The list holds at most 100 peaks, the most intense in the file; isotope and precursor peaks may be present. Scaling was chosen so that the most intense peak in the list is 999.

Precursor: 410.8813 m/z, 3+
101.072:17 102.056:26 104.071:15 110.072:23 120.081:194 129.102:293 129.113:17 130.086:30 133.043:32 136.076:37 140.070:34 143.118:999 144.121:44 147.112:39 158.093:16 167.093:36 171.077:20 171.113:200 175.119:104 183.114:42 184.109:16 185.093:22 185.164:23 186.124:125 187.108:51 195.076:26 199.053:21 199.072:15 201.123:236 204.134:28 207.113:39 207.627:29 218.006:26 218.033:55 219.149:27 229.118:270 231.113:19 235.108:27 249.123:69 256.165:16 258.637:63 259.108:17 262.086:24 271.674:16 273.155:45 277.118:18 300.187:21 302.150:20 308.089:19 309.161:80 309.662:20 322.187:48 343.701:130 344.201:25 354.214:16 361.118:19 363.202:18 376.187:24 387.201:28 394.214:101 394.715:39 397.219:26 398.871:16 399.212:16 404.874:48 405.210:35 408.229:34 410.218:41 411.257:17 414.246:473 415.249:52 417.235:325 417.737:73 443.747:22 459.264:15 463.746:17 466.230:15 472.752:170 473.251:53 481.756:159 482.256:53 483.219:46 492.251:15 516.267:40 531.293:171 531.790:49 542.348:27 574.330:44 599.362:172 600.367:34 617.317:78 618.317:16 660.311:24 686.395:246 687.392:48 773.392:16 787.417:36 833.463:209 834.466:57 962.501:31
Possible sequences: {"QTDVGITH[Carbamidomethyl]FR": "tentative, 40%", "none of these": "tentative, 60%"}
What each peak is: 175.12 is y1, 322.19 is y2, 516.27 is y3, 258.64 is y3^2, 617.32 is y4, 309.16 is y4^2, 787.42 is y6, 394.21 is y6^2, 443.75 is y7^2, 158.09 is y1-NH3, 492.25 is y8-H2O^2, 483.22 is b5-H2O, 101.07 is a1, 404.87 is p-H2O^3, 110.07 is Imm-H, 120.08 is Imm-F, 129.11 is Imm-R, 309.66 is y4^2 iso1, 394.72 is y6^2 iso1, 405.21 is p-H2O^3 iso1, 618.32 is y4 iso1

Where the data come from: Sample species: Homo sapiens. Recorded for this sample: material: CD4+ T helper cells (TH0 culture); treatment: UV crosslinking; extract: oligo-dT RNA interactome capture eluate, RNase treated. Digestion enzyme: trypsin. Mass spectrometer: Q Exactive HF. Fragmentation method: HCD.